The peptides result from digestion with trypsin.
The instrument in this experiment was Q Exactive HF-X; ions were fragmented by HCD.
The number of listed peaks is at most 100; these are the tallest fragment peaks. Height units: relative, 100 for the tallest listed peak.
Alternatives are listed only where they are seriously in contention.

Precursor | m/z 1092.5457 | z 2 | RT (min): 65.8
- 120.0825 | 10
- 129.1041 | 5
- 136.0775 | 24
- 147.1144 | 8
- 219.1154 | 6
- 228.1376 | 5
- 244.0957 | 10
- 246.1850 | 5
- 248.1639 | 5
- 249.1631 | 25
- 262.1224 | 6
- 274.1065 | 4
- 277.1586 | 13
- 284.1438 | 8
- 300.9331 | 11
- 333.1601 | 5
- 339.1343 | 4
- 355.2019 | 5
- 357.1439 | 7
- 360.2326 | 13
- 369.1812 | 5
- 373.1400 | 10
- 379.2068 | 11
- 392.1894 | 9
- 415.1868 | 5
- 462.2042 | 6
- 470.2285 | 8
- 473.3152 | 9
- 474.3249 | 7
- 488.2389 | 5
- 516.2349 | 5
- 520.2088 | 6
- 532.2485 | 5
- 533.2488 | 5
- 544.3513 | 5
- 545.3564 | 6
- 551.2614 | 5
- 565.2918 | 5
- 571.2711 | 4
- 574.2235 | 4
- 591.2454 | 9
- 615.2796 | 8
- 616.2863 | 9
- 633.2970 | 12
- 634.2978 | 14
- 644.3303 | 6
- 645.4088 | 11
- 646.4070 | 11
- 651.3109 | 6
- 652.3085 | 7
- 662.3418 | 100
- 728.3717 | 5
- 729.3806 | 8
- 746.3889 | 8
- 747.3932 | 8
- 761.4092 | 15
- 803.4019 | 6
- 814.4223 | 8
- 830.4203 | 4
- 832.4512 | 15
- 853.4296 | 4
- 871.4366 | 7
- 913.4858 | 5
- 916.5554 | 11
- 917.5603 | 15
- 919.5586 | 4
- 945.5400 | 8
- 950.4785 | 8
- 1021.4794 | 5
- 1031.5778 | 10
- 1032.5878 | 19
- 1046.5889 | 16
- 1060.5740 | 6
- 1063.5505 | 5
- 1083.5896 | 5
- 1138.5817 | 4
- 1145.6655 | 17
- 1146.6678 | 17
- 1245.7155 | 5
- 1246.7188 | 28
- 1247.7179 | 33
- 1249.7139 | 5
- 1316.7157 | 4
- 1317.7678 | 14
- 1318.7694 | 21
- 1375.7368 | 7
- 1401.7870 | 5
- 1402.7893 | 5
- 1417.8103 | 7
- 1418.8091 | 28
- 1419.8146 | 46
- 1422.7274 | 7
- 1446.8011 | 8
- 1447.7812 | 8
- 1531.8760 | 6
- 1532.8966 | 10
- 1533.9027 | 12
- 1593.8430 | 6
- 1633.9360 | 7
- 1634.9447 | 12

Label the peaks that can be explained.
662.3418 y5; 1247.7179 y11 13C; 1246.7188 y11; 1146.6678 y10 13C; 1145.6655 y10; 1046.5889 y9; 761.4092 y6; 832.4512 y7; 379.2068 y3; 120.0825 imm F; 373.1400 int NEE; 591.2454 b5; 945.5400 y8; 147.1144 y1; 1446.8011 y13; 1375.7368 y12; 520.2088 int FNEE; 1593.8430 y14; 644.3303 y5-H2O; 219.1154 b2; 462.2042 b4; 333.1601 b3; 415.1868 int PWM; 565.2918 y4; 129.1041 y1-H2O; 516.2349 int PWMT; 248.1639 y2; 853.4296 y15-NH3++; 574.2235 b5-NH3

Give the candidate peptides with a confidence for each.
AFNEEFAETVTLAVPWMTK
How sure: 0.90
Close rivals: none in contention

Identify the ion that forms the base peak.
The peak at m/z 662.3418 is y5: the last 5 residues (PWMTK), charge 1+.